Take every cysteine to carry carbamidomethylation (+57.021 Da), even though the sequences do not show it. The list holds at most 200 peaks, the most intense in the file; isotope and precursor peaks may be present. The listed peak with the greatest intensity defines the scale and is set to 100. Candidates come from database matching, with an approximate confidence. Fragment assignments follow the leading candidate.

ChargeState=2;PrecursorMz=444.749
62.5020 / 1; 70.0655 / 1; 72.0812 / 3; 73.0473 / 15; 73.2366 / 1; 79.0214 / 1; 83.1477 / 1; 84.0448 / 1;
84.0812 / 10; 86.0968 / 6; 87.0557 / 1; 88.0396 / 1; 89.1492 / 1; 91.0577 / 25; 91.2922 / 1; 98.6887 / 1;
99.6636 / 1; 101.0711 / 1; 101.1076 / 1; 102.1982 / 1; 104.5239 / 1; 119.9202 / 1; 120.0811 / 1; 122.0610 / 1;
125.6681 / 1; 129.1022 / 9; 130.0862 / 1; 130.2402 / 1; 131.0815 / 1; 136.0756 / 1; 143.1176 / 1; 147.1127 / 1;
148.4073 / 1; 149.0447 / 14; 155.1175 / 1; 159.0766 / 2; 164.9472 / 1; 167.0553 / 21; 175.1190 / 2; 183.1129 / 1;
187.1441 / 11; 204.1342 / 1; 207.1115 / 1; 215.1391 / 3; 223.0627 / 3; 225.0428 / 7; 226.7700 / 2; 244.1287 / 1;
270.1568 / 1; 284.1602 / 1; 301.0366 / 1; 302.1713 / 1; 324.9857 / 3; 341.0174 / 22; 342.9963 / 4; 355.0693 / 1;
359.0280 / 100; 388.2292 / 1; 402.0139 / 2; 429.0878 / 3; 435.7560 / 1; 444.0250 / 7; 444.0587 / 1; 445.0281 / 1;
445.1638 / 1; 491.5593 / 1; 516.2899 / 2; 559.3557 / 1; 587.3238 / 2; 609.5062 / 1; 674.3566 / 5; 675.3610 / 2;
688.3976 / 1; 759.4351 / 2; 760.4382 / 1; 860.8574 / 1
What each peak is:
175.1190  y1
388.2292  y4
516.2899  y6
587.3238  y7
674.3566  y8
215.1391  b2
302.1713  b3
284.1602  b3-H2O
187.1441  a2
72.0812  V immonium
86.0968  L/I immonium
675.3610  y8 13C
Best candidate: TLSAGAVGGR - 90%
Modifications: none
Chemical formula: C36H65N13O13
Monoisotopic mass: 887.4825 Da
Share of listed intensity explained: 12%
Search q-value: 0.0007
Organism: Rattus norvegicus
Precursor neutral mass: 887.483 Da
Order not shown by the fragments: T1-L2, G5-A6, V7-G9

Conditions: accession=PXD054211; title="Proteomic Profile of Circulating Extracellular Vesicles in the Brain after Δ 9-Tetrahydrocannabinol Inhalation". Taxonomy: Rattus norvegicus. Experimental condition: strain: Wistar; material: cerebrospinal fluid extracellular vesicles; extract: size-exclusion EV isolation, RIPA lysis, tryptic digest. Digestion: trypsin. Source instrument: Q Exactive HF-X.